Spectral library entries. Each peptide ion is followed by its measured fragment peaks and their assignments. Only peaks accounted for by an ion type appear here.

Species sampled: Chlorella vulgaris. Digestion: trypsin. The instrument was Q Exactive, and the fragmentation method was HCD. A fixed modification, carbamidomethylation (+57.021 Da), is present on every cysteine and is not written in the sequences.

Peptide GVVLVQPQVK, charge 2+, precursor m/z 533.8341
101.071 13 immonium Q
129.102 71 a2
130.086 9 y1-NH3
147.113 15 y1
157.097 41 b2
185.165 36 VL-CO internal
198.123 4 QP-CO internal
200.139 4 VQ-CO internal
213.160 25 VL internal
226.118 28 QP internal
228.134 10 VQ internal
228.170 2 a3
246.181 11 y2
256.165 55 b3
312.228 4 VVL internal
325.186 20 VQP internal
341.255 5 a4
356.229 4 y3-H2O
357.212 5 y3-NH3
369.249 11 b4
374.242 4 y3
471.292 100 y4
582.326 28 y5-NH3
599.351 12 y5
698.419 45 y6
811.502 35 y7
910.571 10 y8
Confidence: 0.99